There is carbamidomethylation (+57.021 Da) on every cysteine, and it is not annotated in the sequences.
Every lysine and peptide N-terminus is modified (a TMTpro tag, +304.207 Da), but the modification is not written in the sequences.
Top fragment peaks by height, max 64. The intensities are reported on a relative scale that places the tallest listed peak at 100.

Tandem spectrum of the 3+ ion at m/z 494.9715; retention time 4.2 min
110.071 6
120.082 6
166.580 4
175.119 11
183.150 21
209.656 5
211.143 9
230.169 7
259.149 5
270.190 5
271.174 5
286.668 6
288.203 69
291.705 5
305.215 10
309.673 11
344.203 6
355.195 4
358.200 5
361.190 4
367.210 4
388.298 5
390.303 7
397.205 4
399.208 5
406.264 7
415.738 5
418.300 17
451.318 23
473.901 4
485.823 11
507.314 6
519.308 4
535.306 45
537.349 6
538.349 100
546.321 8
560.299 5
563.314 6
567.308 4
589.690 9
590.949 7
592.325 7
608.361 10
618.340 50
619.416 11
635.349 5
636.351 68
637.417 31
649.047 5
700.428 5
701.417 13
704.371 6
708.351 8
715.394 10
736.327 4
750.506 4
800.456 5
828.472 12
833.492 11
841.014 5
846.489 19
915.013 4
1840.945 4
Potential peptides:
* TETPIVSK (99%)
PTMs: only the fixed ones | Monoisotopic mass: 1481.8950 Da | Mass error: -1.6 ppm | Intensity explained: 55% | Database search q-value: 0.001 | From protein: Vesicle-associated membrane protein-associated protein B/C (VAPB, O95292) | Protein positions: 148-155 | Taxon: Homo sapiens | Neutral mass: 1481.893 Da | Stretches of unproven order: none
Labelled peaks: 183.150 = int(PI-CO), 211.143 = int(PI), 305.215 = tag ion, 406.264 = b1, 451.318 = y1, 507.314 = a2, 535.306 = b2, 538.349 = y2, 608.361 = a3, 618.340 = b3-H2O, 619.416 = y3-H2O, 636.351 = b3, 637.417 = y3, 715.394 = b4-H2O, 750.506 = y4, 828.472 = b5-H2O, 846.489 = b5

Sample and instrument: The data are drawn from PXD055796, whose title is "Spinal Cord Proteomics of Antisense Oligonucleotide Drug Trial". The specimen is from Homo sapiens. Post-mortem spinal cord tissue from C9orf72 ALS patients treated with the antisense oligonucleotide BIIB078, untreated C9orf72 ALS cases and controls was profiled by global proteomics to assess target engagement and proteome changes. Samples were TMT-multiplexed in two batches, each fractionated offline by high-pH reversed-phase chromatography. Sample conditions: run type: fraction series; material: spinal cord tissue; extract: high-pH reversed-phase peptide fraction; fraction: 87. Protease for the digest: trypsin. MS instrument: Orbitrap Astral | fragmentation: HCD.